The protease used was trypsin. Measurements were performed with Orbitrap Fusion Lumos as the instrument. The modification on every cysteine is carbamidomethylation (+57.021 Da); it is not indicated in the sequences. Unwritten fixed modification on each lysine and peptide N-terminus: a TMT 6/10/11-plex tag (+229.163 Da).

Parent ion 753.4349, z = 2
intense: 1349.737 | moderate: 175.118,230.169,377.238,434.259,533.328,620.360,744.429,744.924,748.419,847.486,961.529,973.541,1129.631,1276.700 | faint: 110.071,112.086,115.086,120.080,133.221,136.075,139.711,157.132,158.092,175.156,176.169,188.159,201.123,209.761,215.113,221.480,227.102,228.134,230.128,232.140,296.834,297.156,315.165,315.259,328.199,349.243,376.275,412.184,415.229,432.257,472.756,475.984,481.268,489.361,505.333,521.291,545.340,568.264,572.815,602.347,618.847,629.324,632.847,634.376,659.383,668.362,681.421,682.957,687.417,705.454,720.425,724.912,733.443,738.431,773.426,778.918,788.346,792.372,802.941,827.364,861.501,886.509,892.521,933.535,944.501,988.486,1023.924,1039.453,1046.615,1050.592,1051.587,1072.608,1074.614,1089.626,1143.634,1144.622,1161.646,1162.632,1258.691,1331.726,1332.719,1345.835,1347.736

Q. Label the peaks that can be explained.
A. 112.086: imm R-NH3; 120.080: imm F; 158.092: y1-NH3; 175.118: y1; 201.123: int(SL); 215.113: y2-NH3; 228.134: int(LN); 230.169: cleaved tag; 232.140: y2; 297.156: int(SLN-H2O); 315.165: int(SLN); 328.199: y3-NH3; 349.243: a1; 377.238: b1; 415.229: y4-NH3; 432.257: y4; 434.259: b2; 505.333: a3; 533.328: b3; 545.340: y5; 602.347: b4-H2O; 620.360: b4; 659.383: y6; 733.443: b5; 744.429: prec-H2O^2; 744.924: prec-NH3^2; 773.426: y7; 847.486: b6; 886.509: y8; 933.535: a7; 944.501: b7-NH3; 961.529: b7; 973.541: y9; 1046.615: a8; 1072.608: y10; 1074.614: b8; 1129.631: y11; 1143.634: b9-H2O; 1144.622: b9-NH3; 1161.646: b9

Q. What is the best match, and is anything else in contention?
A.
1. FGVSLNNLSIGR (very high)